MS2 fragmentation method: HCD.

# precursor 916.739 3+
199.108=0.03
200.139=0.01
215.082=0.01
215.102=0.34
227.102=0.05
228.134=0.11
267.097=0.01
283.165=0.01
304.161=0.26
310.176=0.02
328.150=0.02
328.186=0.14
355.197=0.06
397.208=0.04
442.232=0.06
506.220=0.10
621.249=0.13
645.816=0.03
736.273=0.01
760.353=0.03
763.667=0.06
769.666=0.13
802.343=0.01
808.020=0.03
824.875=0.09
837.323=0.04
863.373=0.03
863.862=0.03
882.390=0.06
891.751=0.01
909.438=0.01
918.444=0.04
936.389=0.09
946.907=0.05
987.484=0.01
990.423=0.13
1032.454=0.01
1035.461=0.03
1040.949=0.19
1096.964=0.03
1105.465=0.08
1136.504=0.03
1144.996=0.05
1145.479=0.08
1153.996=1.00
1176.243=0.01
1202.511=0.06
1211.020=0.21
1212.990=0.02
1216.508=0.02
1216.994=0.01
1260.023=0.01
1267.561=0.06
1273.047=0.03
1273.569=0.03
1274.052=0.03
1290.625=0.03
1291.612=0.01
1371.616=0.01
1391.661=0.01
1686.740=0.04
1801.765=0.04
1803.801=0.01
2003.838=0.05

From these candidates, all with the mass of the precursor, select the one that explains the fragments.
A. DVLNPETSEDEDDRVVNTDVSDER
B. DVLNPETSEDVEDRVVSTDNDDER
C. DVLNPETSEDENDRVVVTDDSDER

C.

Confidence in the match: 90%
Matched peaks: 199.108 = internal PE-CO, 200.139 = internal LN-CO, 215.102 = b2, 227.102 = internal PE, 228.134 = internal LN, 304.161 = y2, 310.176 = b3-H2O, 328.150 = internal PET, 328.186 = b3, 442.232 = b4, 506.220 = y4, 621.249 = y5, 645.816 = y11++, 736.273 = y6, 760.353 = y13++, 824.875 = y14++, 837.323 = y7, 882.390 = y15++, 936.389 = y8, 946.907 = y16++, 990.423 = y17++, 1035.461 = y9, 1040.949 = y18++, 1096.964 = y19-NH3++, 1105.465 = y19++, 1144.996 = y20-H2O++, 1145.479 = y20-NH3++, 1153.996 = y20++, 1202.511 = y21-NH3++, 1211.020 = y21++, 1267.561 = y22++, 1290.625 = y11